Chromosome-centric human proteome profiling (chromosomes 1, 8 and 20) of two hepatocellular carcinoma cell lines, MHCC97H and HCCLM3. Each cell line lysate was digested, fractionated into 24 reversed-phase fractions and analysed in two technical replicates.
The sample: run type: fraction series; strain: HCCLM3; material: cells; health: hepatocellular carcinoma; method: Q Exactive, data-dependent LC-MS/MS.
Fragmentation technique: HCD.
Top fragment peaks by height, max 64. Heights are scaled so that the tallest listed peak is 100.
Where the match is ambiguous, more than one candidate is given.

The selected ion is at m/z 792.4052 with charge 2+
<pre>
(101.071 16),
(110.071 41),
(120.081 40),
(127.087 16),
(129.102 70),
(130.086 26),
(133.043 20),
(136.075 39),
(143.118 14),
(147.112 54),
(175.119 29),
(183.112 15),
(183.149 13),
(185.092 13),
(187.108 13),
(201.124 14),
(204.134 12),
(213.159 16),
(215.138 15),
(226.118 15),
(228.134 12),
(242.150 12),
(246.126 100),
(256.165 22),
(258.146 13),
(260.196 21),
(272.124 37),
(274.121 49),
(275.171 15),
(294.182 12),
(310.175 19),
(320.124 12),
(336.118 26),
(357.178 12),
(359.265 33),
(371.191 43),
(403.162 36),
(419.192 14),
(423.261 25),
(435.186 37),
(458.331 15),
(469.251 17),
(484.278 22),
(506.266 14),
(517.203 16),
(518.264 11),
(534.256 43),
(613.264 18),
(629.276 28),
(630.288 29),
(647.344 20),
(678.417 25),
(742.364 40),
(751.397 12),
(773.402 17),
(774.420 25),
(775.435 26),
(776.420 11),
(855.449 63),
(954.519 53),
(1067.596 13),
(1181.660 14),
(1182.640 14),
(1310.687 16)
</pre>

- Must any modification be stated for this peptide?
  Yes, the peptide bears carbamidomethylation on C1 and carbamidomethylation on C9.

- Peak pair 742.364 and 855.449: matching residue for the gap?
  Gap: 113.085 | Match: leucine or isoleucine (L/I) | Residue mass: 113.084

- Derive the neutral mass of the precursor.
  A neutral mass of 1582.796 Da follows from (m/z − 1.00728) × 2.

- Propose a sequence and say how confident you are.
  C(cam)LENLVIIC(cam)GHQK
ID confidence: near certain, 99%

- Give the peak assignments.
  - 101.071: Imm-Q
- 110.071: Imm-H
- 129.102: y_1-H2O
- 130.086: y_1-NH3
- 133.043: a_1
- 147.112: y_1
- 213.159: internal LV
- 228.134: internal NL
- 246.126: a_2
- 258.146: y_2-NH3
- 274.121: b_2
- 275.171: y_2
- 357.178: internal LEN
- 403.162: b_3
- 469.251: y_4
- 517.203: b_4
- 613.264: b_5-NH3
- 629.276: y_5
- 630.288: b_5
- 742.364: y_6
- 855.449: y_7
- 954.519: y_8
- 1067.596: y_9
- 1181.660: y_10
- 1310.687: y_11

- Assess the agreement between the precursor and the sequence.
  Referenced to the computed m/z of 792.4053, the error is -0.1 ppm.

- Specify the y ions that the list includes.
  y1, y2, y4, y5, y6, y7, y8, y9, y10 and y11.